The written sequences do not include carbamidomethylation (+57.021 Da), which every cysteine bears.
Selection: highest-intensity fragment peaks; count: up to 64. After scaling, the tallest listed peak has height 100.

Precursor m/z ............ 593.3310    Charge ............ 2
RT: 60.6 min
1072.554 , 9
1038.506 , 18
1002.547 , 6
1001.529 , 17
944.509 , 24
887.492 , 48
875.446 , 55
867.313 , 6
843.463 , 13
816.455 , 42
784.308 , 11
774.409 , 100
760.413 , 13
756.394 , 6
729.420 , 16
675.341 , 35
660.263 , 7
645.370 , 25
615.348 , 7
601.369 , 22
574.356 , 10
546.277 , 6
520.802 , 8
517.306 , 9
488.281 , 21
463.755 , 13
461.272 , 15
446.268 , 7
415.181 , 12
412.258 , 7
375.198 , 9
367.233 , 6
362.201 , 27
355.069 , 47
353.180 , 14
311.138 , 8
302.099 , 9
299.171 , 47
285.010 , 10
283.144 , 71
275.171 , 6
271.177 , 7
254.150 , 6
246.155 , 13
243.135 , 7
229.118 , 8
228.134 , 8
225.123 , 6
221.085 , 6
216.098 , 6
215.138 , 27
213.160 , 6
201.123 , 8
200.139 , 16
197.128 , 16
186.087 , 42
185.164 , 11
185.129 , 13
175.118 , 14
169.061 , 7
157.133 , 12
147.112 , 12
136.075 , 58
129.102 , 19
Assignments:
157.133 → a(2)
175.118 → y(1)
185.129 → b(2)
271.177 → a(3)
299.171 → b(3)
412.258 → b(4)
446.268 → y(4)
517.306 → y(5)
645.370 → y(6)
756.394 → y(7)-H2O
774.409 → y(7)
887.492 → y(8)
1001.529 → y(9)
1072.554 → y(10)
Proposed peptide: LANIEQATGIR 0.99
Formula: C50H88N16O17 | Calculated mass: 1184.6513 Da | Explained intensity: 28% | Stretches of unproven order: T8-I10
Apparently also in the isolation window: FYDDAIVSQK/2 at m/z 593.29, with y(1) 147.112, y(2) 275.171, b(2) 311.138, y(3) 362.201, y(4) 461.272, y(5) 574.356, y(7) 760.413, y(8) 875.446, y(9) 1038.506

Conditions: Organism: Cricetulus griseus. Proteins were subjected to digestion with trypsin. How were the spectra acquired? On Orbitrap Eclipse, using HCD.